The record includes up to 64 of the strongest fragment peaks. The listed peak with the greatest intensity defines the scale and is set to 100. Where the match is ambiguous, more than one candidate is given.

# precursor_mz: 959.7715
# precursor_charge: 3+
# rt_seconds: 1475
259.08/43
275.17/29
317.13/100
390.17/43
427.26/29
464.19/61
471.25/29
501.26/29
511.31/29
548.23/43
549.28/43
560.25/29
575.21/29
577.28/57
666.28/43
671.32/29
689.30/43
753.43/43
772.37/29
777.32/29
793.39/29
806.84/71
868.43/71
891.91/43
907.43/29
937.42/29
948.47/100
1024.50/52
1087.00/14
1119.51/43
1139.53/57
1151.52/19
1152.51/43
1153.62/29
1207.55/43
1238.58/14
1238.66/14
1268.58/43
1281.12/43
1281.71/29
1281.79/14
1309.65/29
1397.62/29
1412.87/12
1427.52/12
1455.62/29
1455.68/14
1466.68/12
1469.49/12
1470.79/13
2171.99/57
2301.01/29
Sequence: MGQFLEM(ox)EIGITGGEEDGVNNEHVQK [very high, 99%]
Formula: C120H189N33O45S2
Error: -1.0 ppm
Matched intensity: 54%
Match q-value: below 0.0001
Ion assignments:
m/z 275.17: y2
m/z 868.43: y7
m/z 1024.50: y9
m/z 1139.53: y10
m/z 1268.58: y11
m/z 1397.62: y12
m/z 891.91: y17^2
m/z 948.47: y18^2
m/z 2171.99: y20
m/z 2301.01: y21
m/z 1207.55: y22^2
m/z 1281.12: y23^2
m/z 317.13: b3
m/z 464.19: b4
m/z 577.28: b5
m/z 1152.51: b10
m/z 560.25: b5-NH3
m/z 689.30: b6-NH3
m/z 549.28: a5
m/z 390.17: internal LEM(ox)

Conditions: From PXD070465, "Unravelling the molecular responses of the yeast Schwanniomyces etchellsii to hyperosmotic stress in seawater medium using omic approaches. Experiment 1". Recorded for this sample: organism: Schwanniomyces etchellsii; strain: CECT 11406; material: yeast cells. The enzyme used for digestion was trypsin. Recorded on TripleTOF 6600+.